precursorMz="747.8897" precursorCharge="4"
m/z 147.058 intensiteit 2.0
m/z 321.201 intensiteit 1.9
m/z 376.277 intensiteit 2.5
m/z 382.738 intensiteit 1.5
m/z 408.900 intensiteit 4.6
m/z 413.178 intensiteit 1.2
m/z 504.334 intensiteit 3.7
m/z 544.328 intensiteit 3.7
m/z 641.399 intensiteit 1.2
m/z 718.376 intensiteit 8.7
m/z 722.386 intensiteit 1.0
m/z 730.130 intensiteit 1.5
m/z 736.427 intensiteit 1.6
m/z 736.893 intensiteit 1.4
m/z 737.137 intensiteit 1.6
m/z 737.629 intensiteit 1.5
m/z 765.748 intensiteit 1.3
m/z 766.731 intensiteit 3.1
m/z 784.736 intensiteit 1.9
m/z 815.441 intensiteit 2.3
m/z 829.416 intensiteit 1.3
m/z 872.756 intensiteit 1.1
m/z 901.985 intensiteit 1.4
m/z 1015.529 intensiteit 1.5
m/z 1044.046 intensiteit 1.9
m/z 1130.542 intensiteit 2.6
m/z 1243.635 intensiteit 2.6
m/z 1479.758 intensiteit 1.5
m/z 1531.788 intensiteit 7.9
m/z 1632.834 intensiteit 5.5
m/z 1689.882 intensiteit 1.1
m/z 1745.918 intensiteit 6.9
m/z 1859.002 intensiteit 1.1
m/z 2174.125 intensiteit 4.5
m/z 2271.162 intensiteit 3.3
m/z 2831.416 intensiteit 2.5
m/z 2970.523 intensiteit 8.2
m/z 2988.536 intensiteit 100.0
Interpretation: (+229.16)-NSLC(+71.04)PSGGNILTPLLQQDC(+71.04)HQK(+229.16) plus a sodium ion in place of a proton (+21.982 Da), site not determined [strong, 90%]
Protein: CD81 antigen (Cd81, P35762)
Species: Mus musculus
Observed mass: 2987.530 Da
Fragment annotation: {"321.201": "y(3)++", "376.277": "y(1)", "413.178": "int(PSGGN)", "504.334": "y(2)", "544.328": "b(3)", "641.399": "y(3)", "718.376": "b(4)", "815.441": "b(5)", "1015.529": "y(15)++", "1044.046": "y(16)++", "1130.542": "b(9)", "1243.635": "b(10)", "1531.788": "y(10)", "1632.834": "y(11)", "1745.918": "y(12)", "1859.002": "y(13)", "2174.125": "b(18)", "2271.162": "y(18)", "2988.536": "precursor"}

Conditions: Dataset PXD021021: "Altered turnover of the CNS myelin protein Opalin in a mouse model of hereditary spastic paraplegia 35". The sample derives from Mus musculus. The sample: material: brain myelin; mixed conditions: wild type and FA2H knockout at 6, 13 and 17 months. Peptides were produced with trypsin as the protease. MS instrument: LTQ Orbitrap Velos. These are deconvoluted peaks, so an ion of higher charge, the precursor included, can appear at its 1+ m/z.